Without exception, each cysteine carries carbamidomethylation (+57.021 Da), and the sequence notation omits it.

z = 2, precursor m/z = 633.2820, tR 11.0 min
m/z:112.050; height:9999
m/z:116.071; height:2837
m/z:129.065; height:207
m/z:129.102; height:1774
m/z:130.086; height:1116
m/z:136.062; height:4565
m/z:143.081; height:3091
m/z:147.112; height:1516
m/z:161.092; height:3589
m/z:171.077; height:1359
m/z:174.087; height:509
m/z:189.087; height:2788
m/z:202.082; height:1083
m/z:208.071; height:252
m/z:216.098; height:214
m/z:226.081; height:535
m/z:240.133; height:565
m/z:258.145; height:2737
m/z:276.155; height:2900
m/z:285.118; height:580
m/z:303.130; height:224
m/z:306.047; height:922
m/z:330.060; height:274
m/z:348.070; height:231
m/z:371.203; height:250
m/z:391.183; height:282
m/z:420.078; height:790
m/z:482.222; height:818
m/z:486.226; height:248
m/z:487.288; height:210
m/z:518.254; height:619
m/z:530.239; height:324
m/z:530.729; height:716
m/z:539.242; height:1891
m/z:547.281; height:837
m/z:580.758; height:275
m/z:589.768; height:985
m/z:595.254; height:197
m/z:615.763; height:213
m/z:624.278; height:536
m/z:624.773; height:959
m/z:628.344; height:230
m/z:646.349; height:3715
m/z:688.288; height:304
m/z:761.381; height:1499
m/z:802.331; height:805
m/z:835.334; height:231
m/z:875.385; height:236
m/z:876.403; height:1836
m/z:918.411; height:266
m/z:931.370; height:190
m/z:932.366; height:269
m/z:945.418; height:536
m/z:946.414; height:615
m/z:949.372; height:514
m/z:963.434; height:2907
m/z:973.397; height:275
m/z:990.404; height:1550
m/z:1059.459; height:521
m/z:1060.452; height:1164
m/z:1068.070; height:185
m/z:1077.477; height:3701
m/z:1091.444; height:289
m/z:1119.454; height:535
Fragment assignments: {"y1": 147.112, "y2": 276.155, "y3": 391.183, "y4": 547.281, "y5": 646.349, "y6": 761.381, "y7": 876.403, "y8": 963.434, "y8++": 482.222, "y9": 1077.477, "y9++": 539.242, "y10++": 589.768, "b2": 189.087, "b3": 303.130, "b8": 875.385, "b9": 990.404, "b10": 1119.454, "y1-H2O": 129.102, "y1-NH3": 130.086, "y2-H2O": 258.145, "y5-H2O": 628.344, "y8-H2O": 945.418, "y8-NH3": 946.414, "y9-H2O": 1059.459, "y9-NH3": 1060.452, "y9-H2O++": 530.239, "y9-NH3++": 530.729, "y10-H2O++": 580.758, "b2-H2O": 171.077, "b3-H2O": 285.118, "a2": 161.092, "parent-H2O++": 624.278, "parent-NH3++": 624.773, "int. NS-CO": 174.087, "int. NS": 202.082, "int. TN": 216.098, "int. DVR": 371.203}
Possible peptides:
#1 STNSDDVRDEK, 99%
Modifications: none
Monoisotopic mass: 1264.5531 Da
Mass error: -2.9 ppm
Share of listed intensity explained: 62%
Bond coverage: 10 of 10
Protein: Glucose-6-phosphate 1-dehydrogenase (G6PD, P11413)
Location: 278-288

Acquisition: The sample is from Homo sapiens. Experimental condition: run type: fraction series; strain: MHCC97H; material: cells; health: hepatocellular carcinoma; method: Q Exactive, data-dependent LC-MS/MS. The data were collected using HCD fragmentation.